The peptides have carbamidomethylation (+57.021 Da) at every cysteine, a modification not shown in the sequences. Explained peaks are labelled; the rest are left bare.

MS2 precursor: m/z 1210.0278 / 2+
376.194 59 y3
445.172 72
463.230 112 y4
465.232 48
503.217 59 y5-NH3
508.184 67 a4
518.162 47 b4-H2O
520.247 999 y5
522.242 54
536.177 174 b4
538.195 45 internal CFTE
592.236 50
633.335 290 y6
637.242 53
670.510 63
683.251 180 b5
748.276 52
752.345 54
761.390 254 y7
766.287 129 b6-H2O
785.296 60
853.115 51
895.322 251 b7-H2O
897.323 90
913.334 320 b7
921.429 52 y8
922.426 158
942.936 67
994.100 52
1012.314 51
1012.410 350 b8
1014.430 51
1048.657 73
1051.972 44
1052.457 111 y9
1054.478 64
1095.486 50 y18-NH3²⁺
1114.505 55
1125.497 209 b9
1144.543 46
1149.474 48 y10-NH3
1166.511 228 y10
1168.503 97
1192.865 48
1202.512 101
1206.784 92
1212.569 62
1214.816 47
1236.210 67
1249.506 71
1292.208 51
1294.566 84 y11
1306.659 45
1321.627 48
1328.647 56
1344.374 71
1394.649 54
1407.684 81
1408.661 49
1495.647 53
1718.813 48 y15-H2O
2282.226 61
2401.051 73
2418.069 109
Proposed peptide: [+26.0157]-EGYCFTEVLQNMCQIGSSNR
Posterior probability: 90%
Precursor error: +0.3 ppm
Cleavages seen: 13 of 19
From protein: Fibrillin-1 (FBN1, P35555)
Location: 2336-2355
Organism: Homo sapiens

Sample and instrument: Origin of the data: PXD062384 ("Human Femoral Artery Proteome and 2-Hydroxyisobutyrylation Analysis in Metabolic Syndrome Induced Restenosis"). Origin (species): Homo sapiens. Digestion was done with trypsin. The instrument used was timsTOF Pro. Fragment m/z values are singly charged equivalents where a charge could be assigned, and as recorded otherwise.